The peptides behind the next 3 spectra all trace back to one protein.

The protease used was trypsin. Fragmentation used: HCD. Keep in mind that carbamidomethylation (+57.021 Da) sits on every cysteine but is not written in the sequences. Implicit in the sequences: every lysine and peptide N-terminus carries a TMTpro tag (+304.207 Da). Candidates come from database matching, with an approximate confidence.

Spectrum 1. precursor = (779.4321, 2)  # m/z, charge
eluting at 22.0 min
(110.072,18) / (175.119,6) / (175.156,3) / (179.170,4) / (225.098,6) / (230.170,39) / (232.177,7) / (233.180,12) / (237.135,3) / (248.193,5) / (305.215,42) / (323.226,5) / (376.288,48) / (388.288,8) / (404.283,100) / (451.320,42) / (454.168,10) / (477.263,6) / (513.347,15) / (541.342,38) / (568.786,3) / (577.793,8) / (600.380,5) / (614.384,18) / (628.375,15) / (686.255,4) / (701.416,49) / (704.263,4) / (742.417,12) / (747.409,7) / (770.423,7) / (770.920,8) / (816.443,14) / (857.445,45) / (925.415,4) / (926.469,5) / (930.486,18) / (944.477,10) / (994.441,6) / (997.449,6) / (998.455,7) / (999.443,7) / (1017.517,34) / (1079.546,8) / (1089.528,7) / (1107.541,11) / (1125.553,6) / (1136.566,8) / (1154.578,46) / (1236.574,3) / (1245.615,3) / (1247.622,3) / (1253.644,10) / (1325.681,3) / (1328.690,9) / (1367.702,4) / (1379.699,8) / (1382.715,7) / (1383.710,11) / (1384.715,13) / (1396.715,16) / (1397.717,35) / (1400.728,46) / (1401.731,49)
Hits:
#1 VHSNDSYK: secure
Peak identities: 404.283: b1; 701.416: y3; 376.288: a1; 1154.578: y7; 857.445: b5; 305.215: cleaved tag; 451.320: y1; 541.342: b2; 1017.517: y6; 110.072: imm H; 930.486: y5; 614.384: y2; 513.347: a2; 628.375: b3; 816.443: y4; 742.417: b4; 1107.541: b7; 944.477: b6; 454.168: HSND internal; 577.793: y7²⁺; 1079.546: a7; 770.920: parent-NH3²⁺; 1136.566: y7-H2O; 1089.528: b7-H2O; 770.423: parent-H2O²⁺; 225.098: HS internal; 926.469: b6-H2O; 600.380: a3; 568.786: y7-H2O²⁺

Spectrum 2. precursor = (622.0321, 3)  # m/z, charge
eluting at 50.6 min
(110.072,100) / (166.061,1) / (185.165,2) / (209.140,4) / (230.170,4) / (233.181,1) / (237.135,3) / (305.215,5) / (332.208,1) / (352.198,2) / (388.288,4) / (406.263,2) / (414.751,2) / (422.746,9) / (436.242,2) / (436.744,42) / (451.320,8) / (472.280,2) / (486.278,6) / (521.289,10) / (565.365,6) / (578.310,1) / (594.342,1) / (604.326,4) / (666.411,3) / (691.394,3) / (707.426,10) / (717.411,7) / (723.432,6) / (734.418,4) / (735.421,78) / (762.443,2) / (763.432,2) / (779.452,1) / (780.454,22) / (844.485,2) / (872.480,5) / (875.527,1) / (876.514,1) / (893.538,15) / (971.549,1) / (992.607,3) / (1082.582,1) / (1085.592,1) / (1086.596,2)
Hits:
#1 TDTLHVIGGTNK: secure
Peak identities: 110.072: imm H; 735.421: b4; 436.744: b5²⁺; 780.454: y5; 893.538: y6; 707.426: a4; 521.289: b2; 451.320: y1; 717.411: b4-H2O; 486.278: b6²⁺; 723.432: y4; 565.365: y2; 872.480: b5; 305.215: cleaved tag; 604.326: b3-H2O; 209.140: HV-CO internal; 992.607: y7; 237.135: HV internal; 666.411: y3; 844.485: a5; 762.443: y5-H2O; 352.198: TLH internal; 406.263: b1; 763.432: y5-NH3; 875.527: y6-H2O; 876.514: y6-NH3; 971.549: b6; 594.342: a3

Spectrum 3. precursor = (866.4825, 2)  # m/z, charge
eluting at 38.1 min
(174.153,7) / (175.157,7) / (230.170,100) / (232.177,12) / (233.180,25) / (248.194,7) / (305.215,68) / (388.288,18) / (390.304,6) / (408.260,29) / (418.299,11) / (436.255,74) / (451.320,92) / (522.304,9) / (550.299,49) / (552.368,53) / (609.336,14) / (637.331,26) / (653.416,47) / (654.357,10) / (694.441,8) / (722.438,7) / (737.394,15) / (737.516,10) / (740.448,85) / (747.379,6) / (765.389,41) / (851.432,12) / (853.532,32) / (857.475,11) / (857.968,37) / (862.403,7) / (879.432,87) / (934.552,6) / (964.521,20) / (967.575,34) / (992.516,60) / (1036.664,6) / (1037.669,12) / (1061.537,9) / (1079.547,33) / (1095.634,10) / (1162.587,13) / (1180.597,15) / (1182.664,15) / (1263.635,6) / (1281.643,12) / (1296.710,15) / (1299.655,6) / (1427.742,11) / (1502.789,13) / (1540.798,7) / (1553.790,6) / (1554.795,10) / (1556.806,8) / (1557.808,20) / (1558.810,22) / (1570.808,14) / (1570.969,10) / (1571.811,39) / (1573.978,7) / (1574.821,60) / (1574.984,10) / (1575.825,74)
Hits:
#1 MNSQNLSTTK: secure
Peak identities: 451.320: y1; 879.432: b5; 740.448: y4; 436.255: b1; 305.215: cleaved tag; 992.516: b6; 552.368: y2; 550.299: b2; 653.416: y3; 765.389: b4; 857.968: parent-NH3²⁺; 967.575: y6; 1079.547: b7; 853.532: y5; 408.260: a1; 637.331: b3; 964.521: a6; 1296.710: y9; 1180.597: b8; 1182.664: y8; 737.394: a4; 609.336: a3; 1162.587: b8-H2O; 1281.643: b9; 851.432: a5; 857.475: parent-H2O²⁺; 1095.634: y7; 522.304: a2; 1061.537: b7-H2O; 862.403: b5-NH3; 722.438: y4-H2O; 747.379: b4-H2O; 1263.635: b9-H2O

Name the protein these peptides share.
WD repeat-containing protein 89 (WDR89, Q96FK6, Homo sapiens).

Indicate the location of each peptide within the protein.
MNSQNLSTTK (150-159), TDTLHVIGGTNK (286-297), VHSNDSYK (375-382).

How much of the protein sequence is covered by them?
The peptides include 30 of the 387 residues of the protein (8%).